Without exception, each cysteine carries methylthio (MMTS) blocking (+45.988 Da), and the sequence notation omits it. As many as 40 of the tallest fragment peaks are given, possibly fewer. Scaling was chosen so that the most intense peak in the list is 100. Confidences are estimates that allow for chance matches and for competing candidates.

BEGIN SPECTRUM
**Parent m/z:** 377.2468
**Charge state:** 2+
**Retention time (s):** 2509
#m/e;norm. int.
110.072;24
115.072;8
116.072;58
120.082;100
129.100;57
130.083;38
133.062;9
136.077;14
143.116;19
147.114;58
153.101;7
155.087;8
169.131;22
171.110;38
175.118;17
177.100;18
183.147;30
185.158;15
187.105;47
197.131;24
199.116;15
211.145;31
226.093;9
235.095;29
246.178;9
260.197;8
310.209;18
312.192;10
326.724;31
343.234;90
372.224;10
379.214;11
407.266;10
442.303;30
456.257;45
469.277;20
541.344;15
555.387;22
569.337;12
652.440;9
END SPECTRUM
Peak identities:
343.234	y_3
147.114	y_1
171.110	a_2
326.724	y_6²⁺
442.303	y_4
555.387	y_5
312.192	b_3
407.266	internal PLVP
246.178	y_2
652.440	y_6
Top candidate: TPLVPVK (high)
Mods: none | Theoretical neutral mass: 752.4796 Da | Error: -0.8 ppm | Intensity explained: 29% | Backbone bonds with an ion: 6 of 6 | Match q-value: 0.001 | Precursor neutral mass: 752.479 Da

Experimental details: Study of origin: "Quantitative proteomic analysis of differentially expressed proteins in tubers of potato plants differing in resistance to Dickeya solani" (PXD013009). The specimen is from Solanum tuberosum. Sample details: material: tuber tissue. Digestion enzyme: trypsin. The mass spectrometer was Q Exactive.